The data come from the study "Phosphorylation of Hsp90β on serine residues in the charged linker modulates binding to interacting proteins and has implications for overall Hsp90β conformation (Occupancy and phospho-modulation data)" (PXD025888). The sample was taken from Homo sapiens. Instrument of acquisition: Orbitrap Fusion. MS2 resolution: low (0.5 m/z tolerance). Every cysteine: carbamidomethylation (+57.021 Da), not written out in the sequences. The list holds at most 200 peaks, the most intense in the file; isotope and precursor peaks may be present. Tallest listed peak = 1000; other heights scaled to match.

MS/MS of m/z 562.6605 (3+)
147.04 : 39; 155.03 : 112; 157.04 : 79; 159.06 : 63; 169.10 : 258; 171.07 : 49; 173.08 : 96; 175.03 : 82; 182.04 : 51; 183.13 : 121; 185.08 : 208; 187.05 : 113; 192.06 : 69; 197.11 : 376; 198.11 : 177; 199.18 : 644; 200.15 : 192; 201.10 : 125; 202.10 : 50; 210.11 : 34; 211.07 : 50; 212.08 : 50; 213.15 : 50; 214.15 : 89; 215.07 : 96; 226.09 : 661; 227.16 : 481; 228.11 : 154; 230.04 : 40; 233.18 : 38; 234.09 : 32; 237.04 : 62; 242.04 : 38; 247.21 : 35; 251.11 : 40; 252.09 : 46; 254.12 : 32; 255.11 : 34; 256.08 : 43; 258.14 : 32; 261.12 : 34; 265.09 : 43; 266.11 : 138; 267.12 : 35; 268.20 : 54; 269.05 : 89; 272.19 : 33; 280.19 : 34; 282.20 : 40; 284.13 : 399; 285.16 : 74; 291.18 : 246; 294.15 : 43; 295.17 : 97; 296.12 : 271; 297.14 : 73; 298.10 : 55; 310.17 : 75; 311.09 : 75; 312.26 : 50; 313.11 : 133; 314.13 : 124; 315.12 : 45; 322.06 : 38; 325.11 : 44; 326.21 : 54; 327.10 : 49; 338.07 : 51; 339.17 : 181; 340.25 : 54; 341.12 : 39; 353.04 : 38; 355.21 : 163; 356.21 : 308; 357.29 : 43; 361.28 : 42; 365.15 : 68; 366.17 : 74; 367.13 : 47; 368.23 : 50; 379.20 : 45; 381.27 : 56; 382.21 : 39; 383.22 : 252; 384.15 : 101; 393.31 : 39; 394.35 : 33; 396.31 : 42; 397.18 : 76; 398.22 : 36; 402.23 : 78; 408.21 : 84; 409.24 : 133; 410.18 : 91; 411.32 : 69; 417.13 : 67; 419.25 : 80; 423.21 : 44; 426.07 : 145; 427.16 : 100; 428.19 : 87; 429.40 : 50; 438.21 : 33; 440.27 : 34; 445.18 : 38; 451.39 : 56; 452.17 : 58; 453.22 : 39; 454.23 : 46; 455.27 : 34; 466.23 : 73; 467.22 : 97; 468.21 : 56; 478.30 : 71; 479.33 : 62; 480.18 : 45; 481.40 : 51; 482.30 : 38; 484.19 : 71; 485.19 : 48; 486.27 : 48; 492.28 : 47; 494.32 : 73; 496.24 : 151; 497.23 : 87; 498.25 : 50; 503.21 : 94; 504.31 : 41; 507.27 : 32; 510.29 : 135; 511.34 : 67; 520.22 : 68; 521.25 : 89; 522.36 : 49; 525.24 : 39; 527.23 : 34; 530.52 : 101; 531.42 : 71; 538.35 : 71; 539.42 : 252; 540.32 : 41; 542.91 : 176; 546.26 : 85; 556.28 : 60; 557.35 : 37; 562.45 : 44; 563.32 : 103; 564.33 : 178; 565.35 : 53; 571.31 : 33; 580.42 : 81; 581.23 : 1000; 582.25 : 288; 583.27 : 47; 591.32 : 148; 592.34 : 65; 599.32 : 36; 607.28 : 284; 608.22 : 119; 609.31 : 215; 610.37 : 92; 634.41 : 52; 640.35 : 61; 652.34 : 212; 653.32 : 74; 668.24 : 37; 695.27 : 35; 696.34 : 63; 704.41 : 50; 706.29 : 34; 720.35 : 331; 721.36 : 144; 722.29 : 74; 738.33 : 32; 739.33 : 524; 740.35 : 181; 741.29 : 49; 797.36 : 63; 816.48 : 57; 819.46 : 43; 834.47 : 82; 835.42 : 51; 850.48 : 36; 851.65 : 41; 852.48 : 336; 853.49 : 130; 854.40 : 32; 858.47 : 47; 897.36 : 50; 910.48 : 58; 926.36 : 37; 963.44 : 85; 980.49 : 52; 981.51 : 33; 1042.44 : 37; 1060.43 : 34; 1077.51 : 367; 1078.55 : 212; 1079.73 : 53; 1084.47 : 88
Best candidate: LLSPVVPQISAPQSNK(+8.01) (0.99)
Modified residues: a heavy SILAC label on K16 | Chemical formula: C69[13C]6H128N18[15N]2O23 | Calculated monoisotopic mass: 1684.9603 Da | Mass error: -0.4 ppm | Matched intensity: 34% | Bonds covered: 11 of 15 | Organism: Homo sapiens | Neutral mass: 1684.960 Da | Order not shown by the fragments: L1-V5
Fragment annotation: y5 581.23 | a2 199.18 | y7 739.33 | y10 1077.51 | y8 852.48 | y3 356.21 | y5 iso1 582.25 | b3-H2O 296.12 | y10^2+ 539.42 | a4 383.22 | y5^2+ 291.18 | b6 609.31 | y10 iso1 1078.55 | y6 652.34 | y3-NH3 339.17 | y7 iso1 740.35 | b6-H2O 591.32 | b5 510.29 | y8 iso1 853.49 | y1 155.03 | y4-NH3 467.22 | b6 iso1 610.37 | y2 269.05 | y9-NH3 963.44 | b8 834.47 | y6 iso1 653.32 | y4 484.19 | b6-H2O iso1 592.34 | y9 980.49 | y3 iso1 357.29 | y9 iso1 981.51